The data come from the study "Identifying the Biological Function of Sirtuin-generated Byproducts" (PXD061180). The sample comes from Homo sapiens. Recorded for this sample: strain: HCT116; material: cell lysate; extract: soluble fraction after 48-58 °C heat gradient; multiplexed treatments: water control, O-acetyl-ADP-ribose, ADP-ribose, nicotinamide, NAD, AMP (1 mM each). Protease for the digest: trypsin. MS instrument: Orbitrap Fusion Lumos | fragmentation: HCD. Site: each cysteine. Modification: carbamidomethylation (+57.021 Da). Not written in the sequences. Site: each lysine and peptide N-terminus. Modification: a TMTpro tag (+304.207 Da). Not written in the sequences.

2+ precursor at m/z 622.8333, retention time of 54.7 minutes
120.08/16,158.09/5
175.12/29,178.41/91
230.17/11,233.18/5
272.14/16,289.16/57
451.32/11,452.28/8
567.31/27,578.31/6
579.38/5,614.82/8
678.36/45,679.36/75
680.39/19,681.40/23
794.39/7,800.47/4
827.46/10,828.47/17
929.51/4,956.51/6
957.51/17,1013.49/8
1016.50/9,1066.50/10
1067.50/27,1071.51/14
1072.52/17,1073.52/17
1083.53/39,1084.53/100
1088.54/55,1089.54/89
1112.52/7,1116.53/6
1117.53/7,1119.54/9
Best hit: FDLFENR
Confidence: 0.99
Mods: only the fixed ones
Molecular formula: C51[13C]7H86N12[15N]2O16
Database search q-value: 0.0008
Protein: Heat shock protein HSP 90-alpha (HSP90AA1, P07900)
Protein positions: 349-355
Protein's organism: Homo sapiens
Observed mass: 1243.652 Da
Peptide ends: one end was not made by the enzyme
Order not fixed by the main ion series: none
Ion assignments: F immonium at 120.08, y1-NH3 at 158.09, y1 at 175.12, y2-NH3 at 272.14, y2 at 289.16, b1 at 452.28, b2 at 567.31, y5 at 678.36, b3 at 680.39, b4 at 827.46, b5 at 956.51